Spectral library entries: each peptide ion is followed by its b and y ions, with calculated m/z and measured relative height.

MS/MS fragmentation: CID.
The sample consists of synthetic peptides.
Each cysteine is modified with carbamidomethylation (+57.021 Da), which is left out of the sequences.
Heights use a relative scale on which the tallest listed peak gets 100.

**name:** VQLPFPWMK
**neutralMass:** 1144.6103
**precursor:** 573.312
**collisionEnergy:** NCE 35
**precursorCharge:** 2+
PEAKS
mz:805.4066; h:100; ion:y_6
mz:918.4906; h:54; ion:y_7
mz:228.1343; h:40; ion:b_2
mz:341.2183; h:36; ion:b_3
mz:561.2853; h:6; ion:y_4
mz:459.7489; h:6; ion:y_7++
mz:999.5121; h:3; ion:b_8
mz:523.7783; h:3; ion:y_8++
mz:585.3395; h:3; ion:b_5
mz:708.3538; h:2; ion:y_5
mz:403.2069; h:1; ion:y_6++
mz:868.4716; h:1; ion:b_7
mz:438.2711; h:1; ion:b_4
mz:464.2326; h:1; ion:y_3
mz:278.1533; h:1; ion:y_2
mz:682.3923; h:1; ion:b_6
mz:1046.5492; h:1; ion:y_8
mz:354.6805; h:1; ion:y_5++
mz:281.1463; h:1; ion:y_4++
//

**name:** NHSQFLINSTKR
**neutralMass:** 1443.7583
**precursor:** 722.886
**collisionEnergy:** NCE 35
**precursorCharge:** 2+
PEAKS
mz:1193.6637; h:100; ion:y_10
mz:1106.6317; h:70; ion:y_9
mz:978.5731; h:59; ion:y_8
mz:831.5047; h:51; ion:y_7
mz:605.3365; h:49; ion:y_5
mz:252.1091; h:42; ion:b_2
mz:665.8649; h:42; ion:y_11++
mz:597.3355; h:33; ion:y_10++
mz:840.4363; h:22; ion:b_7
mz:614.2681; h:19; ion:b_5
mz:491.2936; h:16; ion:y_4
mz:339.1411; h:12; ion:b_3
mz:1270.6538; h:12; ion:b_11
mz:467.1997; h:12; ion:b_4
mz:954.4792; h:11; ion:b_8
mz:718.4206; h:9; ion:y_6
mz:303.2139; h:8; ion:y_2
mz:404.2616; h:7; ion:y_3
mz:727.3522; h:5; ion:b_6
mz:1041.5112; h:4; ion:b_9
mz:1142.5588; h:4; ion:b_10
mz:553.8195; h:3; ion:y_9++
mz:521.2593; h:2; ion:b_9++
mz:416.2560; h:1; ion:y_7++
mz:489.7902; h:1; ion:y_8++
mz:364.1797; h:1; ion:b_6++
mz:420.7218; h:1; ion:b_7++
//

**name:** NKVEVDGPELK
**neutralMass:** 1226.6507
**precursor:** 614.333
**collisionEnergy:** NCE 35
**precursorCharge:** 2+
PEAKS
mz:886.4517; h:100; ion:y_8
mz:985.5201; h:98; ion:y_9
mz:543.3137; h:80; ion:y_5
mz:685.3515; h:46; ion:b_6
mz:342.2136; h:33; ion:b_3
mz:757.4091; h:26; ion:y_7
mz:658.3406; h:25; ion:y_6
mz:243.1452; h:22; ion:b_2
mz:968.4683; h:22; ion:b_9
mz:570.3246; h:13; ion:b_5
mz:260.1969; h:12; ion:y_2
mz:1081.5524; h:11; ion:b_10
mz:471.2562; h:10; ion:b_4
mz:557.3112; h:9; ion:y_10++
mz:486.2922; h:5; ion:y_4
mz:343.1794; h:4; ion:b_6++
mz:742.3730; h:4; ion:b_7
mz:272.1605; h:1; ion:y_5++
mz:493.2637; h:1; ion:y_9++
mz:389.2395; h:1; ion:y_3
mz:420.2165; h:1; ion:b_8++
mz:379.2082; h:1; ion:y_7++
//

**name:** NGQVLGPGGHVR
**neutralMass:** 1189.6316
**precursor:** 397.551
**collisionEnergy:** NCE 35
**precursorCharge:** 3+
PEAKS
mz:340.1854; h:100; ion:y_7++
mz:446.2616; h:48; ion:y_9++
mz:311.6746; h:39; ion:y_6++
mz:300.1302; h:20; ion:b_3
mz:538.8016; h:15; ion:y_11++
mz:510.2909; h:10; ion:y_10++
mz:512.2827; h:6; ion:b_5
mz:172.0717; h:4; ion:b_2
mz:679.3634; h:3; ion:y_7
mz:525.2892; h:3; ion:y_5
mz:622.3420; h:3; ion:y_6
mz:468.2677; h:2; ion:y_4
mz:396.7274; h:1; ion:y_8++
mz:175.1190; h:1; ion:y_1
mz:274.1874; h:1; ion:y_2
mz:411.2463; h:1; ion:y_3
mz:569.3042; h:1; ion:b_6
mz:234.6375; h:1; ion:y_4++
mz:792.4475; h:1; ion:y_8
mz:459.2330; h:1; ion:b_10++
mz:508.7672; h:1; ion:b_11++
mz:263.1483; h:1; ion:y_5++
mz:206.1268; h:1; ion:y_3++
mz:723.3784; h:1; ion:b_8
//